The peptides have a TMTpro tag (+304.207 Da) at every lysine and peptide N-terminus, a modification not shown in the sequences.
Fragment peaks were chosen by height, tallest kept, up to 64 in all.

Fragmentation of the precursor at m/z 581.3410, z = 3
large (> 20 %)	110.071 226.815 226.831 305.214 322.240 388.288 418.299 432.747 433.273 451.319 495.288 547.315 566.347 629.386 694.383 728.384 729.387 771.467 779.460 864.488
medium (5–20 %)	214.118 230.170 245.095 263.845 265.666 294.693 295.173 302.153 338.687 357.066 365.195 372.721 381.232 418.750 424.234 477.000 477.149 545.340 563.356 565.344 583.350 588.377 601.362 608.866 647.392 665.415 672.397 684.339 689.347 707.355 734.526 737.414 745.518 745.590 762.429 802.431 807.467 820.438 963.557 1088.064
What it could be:
* W(kyn)AQLGVNVDK (90%)
Precursor error: -0.5 ppm
Explained intensity: 37%
Cleavages seen: 8 of 9
Protein: DNA topoisomerase 1 (topA, Q6MP96)
Order taken from the database: A2-Q3
Explained peaks:
- y2, 566.347
- y1, 451.319
- b3, 694.383
- b5, 864.488
- cleaved tag, 305.214
- y4, 779.460
- b1, 495.288
- b4, 807.467
- y3, 665.415
- y4-NH3, 762.429
- b6, 963.557

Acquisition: Peptides were produced with trypsin as the protease. Analysis was carried out on Orbitrap Fusion Lumos.